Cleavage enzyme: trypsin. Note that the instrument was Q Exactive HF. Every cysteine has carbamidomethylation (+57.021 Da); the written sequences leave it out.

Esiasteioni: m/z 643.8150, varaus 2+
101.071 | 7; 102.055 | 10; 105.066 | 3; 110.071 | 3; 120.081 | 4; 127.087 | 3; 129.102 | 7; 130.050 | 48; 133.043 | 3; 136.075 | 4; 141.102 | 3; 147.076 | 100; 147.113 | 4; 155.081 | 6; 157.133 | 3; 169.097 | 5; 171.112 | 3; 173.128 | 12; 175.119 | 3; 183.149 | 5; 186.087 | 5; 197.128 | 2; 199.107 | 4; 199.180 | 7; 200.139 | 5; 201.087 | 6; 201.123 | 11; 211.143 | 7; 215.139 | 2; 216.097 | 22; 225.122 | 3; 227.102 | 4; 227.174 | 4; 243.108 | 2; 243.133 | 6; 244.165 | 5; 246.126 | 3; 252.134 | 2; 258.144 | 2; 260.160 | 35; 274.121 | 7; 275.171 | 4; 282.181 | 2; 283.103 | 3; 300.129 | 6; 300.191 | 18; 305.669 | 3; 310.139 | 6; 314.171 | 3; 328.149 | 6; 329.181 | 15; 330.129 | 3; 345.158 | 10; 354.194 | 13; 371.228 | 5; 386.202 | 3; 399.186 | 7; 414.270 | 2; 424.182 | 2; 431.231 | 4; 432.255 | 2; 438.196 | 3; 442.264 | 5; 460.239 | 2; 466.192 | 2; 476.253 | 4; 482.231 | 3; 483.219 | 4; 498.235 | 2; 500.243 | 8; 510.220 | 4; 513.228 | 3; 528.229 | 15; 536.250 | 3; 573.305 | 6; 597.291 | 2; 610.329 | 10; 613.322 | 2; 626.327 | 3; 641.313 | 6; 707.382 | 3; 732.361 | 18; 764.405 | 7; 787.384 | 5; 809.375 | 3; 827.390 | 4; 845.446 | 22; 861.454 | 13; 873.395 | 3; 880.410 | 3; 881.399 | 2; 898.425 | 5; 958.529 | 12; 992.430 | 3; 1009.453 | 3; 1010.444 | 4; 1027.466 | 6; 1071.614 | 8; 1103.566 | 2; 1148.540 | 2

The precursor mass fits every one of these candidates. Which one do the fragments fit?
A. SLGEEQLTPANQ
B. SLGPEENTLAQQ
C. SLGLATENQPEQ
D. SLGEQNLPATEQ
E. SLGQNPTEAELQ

Answer: E, SLGQNPTEAELQ. b and y ion matches: 3 for A, 3 for B, 5 for C, 3 for D and 12 for E.

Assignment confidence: almost certain
Labelled peaks: 101.07 -> Imm-Q; 102.06 -> Imm-E; 130.05 -> y1-17; 147.08 -> y1; 173.13 -> a2; 201.12 -> b2; 243.13 -> y2-17; 258.14 -> b3; 260.16 -> y2; 300.13 -> internal-GQN; 310.14 -> internal-PTE-18; 314.17 -> internal-AEL; 328.15 -> internal-PTE; 330.13 -> internal-EAE; 386.20 -> b4; 399.19 -> internal-PTEA; 460.24 -> y4; 482.23 -> b5-18; 483.22 -> b5-17; 500.24 -> b5; 528.23 -> internal-PTEAE; 597.29 -> b6; 641.31 -> internal-PTEAEL; 787.38 -> y7; 809.38 -> b8-18; 827.39 -> b8; 880.41 -> b9-18; 881.40 -> b9-17; 898.43 -> b9; 1009.45 -> b10-18; 1010.44 -> b10-17; 1027.47 -> b10